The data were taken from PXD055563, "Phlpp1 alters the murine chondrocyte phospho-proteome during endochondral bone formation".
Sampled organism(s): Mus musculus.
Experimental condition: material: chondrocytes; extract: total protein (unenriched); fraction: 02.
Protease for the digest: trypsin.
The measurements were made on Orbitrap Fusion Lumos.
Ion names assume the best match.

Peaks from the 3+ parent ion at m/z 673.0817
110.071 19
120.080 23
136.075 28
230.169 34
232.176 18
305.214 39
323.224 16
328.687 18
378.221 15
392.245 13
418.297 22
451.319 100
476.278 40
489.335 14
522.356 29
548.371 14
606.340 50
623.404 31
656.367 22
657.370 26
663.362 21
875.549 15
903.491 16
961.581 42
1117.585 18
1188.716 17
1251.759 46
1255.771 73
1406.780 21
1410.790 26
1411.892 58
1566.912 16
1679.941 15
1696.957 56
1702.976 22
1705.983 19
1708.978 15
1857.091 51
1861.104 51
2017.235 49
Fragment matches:
305.214  whole tag
392.245  b1
451.319  y1
606.340  b3
663.362  b4
875.549  y5
1411.892  y10
1566.912  b12
2017.235  precursor
Potential peptides:
- (+304.21)-SVDGPIRLPIVDK(+304.21) (prob. 90%)
PTMs: a TMTpro tag on the N-terminus and a TMTpro tag on K13
Formula: C79[13C]14H159N19[15N]4O25
Monoisotopic mass: 2016.2229 Da
Error: +0.2 ppm
Explained intensity: 30%
Bonds covered: 5 of 12
Precursor neutral mass: 2016.223 Da